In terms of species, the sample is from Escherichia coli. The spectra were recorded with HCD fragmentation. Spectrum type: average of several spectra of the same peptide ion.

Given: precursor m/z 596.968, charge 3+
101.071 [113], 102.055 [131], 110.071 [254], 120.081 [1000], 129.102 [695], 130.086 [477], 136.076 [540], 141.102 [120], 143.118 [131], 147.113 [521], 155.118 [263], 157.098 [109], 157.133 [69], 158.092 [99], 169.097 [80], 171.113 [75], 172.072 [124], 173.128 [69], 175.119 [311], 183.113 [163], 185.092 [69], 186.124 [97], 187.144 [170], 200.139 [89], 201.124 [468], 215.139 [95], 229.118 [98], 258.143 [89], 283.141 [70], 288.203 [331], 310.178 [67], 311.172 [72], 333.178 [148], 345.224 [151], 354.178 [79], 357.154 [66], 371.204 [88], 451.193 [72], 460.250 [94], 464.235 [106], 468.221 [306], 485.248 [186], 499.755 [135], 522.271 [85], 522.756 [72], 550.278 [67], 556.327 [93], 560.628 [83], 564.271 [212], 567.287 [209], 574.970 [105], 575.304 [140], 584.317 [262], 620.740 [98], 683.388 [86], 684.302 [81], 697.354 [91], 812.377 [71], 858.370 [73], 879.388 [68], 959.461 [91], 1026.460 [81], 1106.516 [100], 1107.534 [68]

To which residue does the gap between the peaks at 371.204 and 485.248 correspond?
The interval measures 114.044 and matches asparagine (N), residue mass 114.043.

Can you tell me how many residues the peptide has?
17 residues long.

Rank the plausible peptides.
* KGNANVVFFDGITAGEK, carrying a sodium ion in place of a proton (+21.982 Da) at an undetermined site: 0.99

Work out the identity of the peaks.
  120.081 immonium F
  129.102 y1-H2O
  147.113 y1
  130.086 y1-NH3
  468.221 b5-NH3
  584.317 b6
  567.287 b6-NH3
  485.248 b5
  1106.516 y10
  186.124 b2
  460.250 NVVF internal
  556.327 a6
  959.461 y9
  697.354 y7
  371.204 b4
  683.388 b7
  169.097 b2-NH3
  354.178 b4-NH3
  812.377 y8
  283.141 b3-NH3
  1107.534 y10 13C
  357.154 GNAN internal

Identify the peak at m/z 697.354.
The peak at m/z 697.354 is assigned to y7, which represents the last 7 residues (GITAGEK), charge 1+.

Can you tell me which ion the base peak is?
m/z 120.081 corresponds to immonium F, i.e. the immonium ion of phenylalanine.

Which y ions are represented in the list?
y1, y7, y8, y9 and y10.